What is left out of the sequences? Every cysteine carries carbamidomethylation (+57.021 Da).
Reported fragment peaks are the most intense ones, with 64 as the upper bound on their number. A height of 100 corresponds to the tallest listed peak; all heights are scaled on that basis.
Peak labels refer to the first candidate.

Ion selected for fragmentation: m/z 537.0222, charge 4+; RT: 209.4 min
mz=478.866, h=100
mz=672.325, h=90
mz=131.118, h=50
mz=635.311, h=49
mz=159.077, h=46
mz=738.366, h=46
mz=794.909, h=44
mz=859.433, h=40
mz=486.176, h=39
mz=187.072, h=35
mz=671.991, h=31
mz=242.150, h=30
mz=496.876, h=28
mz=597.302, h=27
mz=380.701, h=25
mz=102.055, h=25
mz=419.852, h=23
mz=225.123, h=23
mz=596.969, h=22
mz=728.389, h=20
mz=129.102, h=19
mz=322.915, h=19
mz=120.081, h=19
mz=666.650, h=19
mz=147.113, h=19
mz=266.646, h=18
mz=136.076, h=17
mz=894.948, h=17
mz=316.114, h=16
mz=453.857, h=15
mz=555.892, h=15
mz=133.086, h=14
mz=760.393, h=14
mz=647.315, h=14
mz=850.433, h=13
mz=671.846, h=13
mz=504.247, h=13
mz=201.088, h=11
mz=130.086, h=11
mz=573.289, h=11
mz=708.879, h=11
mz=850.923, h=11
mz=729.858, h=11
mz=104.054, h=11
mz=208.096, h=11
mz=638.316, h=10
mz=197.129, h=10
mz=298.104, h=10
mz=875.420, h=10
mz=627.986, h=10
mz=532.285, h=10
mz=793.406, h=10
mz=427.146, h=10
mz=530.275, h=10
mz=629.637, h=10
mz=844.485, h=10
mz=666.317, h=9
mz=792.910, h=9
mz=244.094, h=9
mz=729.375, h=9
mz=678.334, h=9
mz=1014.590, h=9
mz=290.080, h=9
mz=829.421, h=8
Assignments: 532.29 -> y4 | 266.65 -> y4++ | 647.32 -> y5 +D | 760.39 -> y6 +L | 380.70 -> y6++ | 875.42 -> y7 +D | 738.37 -> y12++ | 794.91 -> y13++ +I | 530.28 -> y13+++ | 859.43 -> y14++ +E | 573.29 -> y14+++ | 894.95 -> y15++ +A | 596.97 -> y15+++ | 635.31 -> y16+++ +D | 242.15 -> b2 +LQ | 729.86 -> y12-NH3++ | 850.43 -> y14-H2O++ | 850.92 -> y14-NH3++ | 225.12 -> b2-NH3 | 298.10 -> DAE-H2O internal | 316.11 -> DAE internal | 102.06 -> imm. E | 104.05 -> imm. M | 597.30 -> y15+++ iso1
Proposed peptide: LQDAEIARLMEDLDRNKD (confidence 99%)
Mods: none; Calculated mass: 2144.0532 Da; Error: +3.0 ppm; Bond coverage: 9 of 17; Organism: Homo sapiens; Observed mass: 2144.060 Da; Order not fixed by the main ion series: L1-Q2, A7-E11, R15-D18

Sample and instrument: Organism of origin: Homo sapiens. Tandem mass spectra were obtained by HCD.